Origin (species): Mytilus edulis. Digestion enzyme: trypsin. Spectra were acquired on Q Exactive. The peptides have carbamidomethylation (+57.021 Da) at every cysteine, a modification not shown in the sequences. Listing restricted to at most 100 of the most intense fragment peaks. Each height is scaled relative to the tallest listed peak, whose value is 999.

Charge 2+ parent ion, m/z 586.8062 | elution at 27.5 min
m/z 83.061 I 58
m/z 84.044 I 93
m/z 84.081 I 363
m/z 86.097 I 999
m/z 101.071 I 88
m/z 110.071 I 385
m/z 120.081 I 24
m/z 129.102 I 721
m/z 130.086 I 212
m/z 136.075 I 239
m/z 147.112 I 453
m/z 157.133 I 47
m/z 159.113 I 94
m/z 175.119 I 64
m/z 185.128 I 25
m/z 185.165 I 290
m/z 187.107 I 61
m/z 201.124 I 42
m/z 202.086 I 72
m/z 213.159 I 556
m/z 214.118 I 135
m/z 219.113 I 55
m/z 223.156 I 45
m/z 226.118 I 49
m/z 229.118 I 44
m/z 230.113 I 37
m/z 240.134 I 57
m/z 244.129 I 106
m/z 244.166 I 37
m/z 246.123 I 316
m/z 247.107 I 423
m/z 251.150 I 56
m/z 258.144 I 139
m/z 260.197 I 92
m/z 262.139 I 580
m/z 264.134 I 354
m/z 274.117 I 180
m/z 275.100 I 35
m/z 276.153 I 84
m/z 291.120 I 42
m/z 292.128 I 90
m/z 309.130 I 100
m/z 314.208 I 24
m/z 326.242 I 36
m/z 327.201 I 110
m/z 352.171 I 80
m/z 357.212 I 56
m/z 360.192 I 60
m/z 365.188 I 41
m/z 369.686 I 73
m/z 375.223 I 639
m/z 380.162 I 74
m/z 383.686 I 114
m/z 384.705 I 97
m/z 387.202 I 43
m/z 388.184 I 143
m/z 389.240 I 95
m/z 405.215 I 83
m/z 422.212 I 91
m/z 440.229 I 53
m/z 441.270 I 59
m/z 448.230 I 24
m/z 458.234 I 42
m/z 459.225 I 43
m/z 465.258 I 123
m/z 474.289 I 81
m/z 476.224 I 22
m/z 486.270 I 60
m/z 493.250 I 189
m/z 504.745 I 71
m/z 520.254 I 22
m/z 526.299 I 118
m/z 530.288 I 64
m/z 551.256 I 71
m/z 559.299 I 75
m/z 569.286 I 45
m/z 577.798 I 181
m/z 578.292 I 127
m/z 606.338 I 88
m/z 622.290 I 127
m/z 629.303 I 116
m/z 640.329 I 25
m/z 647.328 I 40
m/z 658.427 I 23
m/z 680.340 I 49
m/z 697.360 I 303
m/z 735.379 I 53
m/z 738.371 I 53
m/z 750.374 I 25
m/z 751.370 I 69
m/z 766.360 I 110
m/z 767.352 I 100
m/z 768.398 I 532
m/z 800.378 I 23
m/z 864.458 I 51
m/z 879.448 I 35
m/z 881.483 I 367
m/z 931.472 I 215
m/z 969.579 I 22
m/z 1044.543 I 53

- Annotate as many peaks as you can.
  147.112 -> y1, 276.153 -> y2, 389.240 -> y3, 526.299 -> y4, 697.360 -> y6, 768.398 -> y7, 384.705 -> y7 2+, 881.483 -> y8, 1044.543 -> y9, 292.128 -> b2, 405.215 -> b3, 129.102 -> y1-H2O, 130.086 -> y1-NH3, 258.144 -> y2-H2O, 680.340 -> y6-NH3, 751.370 -> y7-NH3, 864.458 -> y8-NH3, 274.117 -> b2-H2O, 275.100 -> b2-NH3, 387.202 -> b3-H2O, 388.184 -> b3-NH3, 458.234 -> b4-H2O, 459.225 -> b4-NH3, 629.303 -> b6-H2O, 766.360 -> b7-H2O, 767.352 -> b7-NH3, 383.686 -> b7-H2O 2+, 879.448 -> b8-H2O, 440.229 -> b8-H2O 2+, 504.745 -> b9-H2O 2+, 101.071 -> a1, 264.134 -> a2, 577.798 -> precursor-H2O 2+, 578.292 -> precursor-NH3 2+, 157.133 -> internal-LA-CO, 185.128 -> internal-LA, 223.156 -> internal-HL-CO, 251.150 -> internal-HL, 309.130 -> internal-GNH, 422.212 -> internal-GNHL, 84.044 -> E-H2O immonium, 84.081 -> K-NH3 immonium, 86.097 -> L/I immonium, 110.071 -> H immonium, 136.075 -> Y immonium

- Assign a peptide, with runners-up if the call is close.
  #1 QYLAGNHLEK	confident, 99%